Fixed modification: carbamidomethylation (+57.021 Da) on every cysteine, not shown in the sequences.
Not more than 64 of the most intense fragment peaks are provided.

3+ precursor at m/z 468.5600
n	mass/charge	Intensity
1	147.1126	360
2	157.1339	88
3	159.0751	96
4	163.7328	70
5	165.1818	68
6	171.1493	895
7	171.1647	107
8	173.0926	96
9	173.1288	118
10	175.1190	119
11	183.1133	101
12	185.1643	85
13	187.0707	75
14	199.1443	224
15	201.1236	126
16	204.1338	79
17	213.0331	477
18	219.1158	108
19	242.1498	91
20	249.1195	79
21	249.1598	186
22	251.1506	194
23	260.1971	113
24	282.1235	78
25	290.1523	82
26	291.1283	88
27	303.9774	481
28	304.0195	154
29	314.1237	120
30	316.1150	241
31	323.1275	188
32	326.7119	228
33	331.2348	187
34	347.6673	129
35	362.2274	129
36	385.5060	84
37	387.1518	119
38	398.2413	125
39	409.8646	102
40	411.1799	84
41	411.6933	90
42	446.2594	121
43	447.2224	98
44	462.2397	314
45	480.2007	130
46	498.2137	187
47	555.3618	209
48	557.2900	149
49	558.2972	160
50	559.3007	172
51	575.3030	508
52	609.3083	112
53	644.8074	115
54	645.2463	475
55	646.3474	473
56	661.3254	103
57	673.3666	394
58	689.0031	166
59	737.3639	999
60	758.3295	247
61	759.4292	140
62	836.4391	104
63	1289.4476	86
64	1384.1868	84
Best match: LHCSM(ox)LAEDAIK - 99%
Modifications: oxidation on M5
Formula: C58H98N16O20S2
Theoretical neutral mass: 1402.6585 Da
Precursor mass error: -0.2 ppm
Explained intensity: 33%
Cleavages seen: 10 of 11
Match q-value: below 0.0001
Residues the ladder does not order: L1-H2
Assigned peaks: 147.1126 is y1 | 260.1971 is y2 | 331.2348 is y3 | 446.2594 is y4 | 575.3030 is y5 | 646.3474 is y6 | 759.4292 is y7 | 251.1506 is b2 | 411.1799 is b3 | 498.2137 is b4 | 645.2463 is b5 | 323.1275 is b5++ | 758.3295 is b6 | 557.2900 is y5-H2O | 480.2007 is b4-H2O | 314.1237 is b5-H2O++ | 316.1150 is internal AED | 387.1518 is internal AEDA

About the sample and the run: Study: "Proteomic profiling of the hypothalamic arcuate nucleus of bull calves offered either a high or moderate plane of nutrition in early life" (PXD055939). Taxon: Bos taurus. The sample: material: hypothalamic arcuate nucleus. Protein cleavage by trypsin. Acquisition details: instrument Q Exactive HF, fragmentation HCD.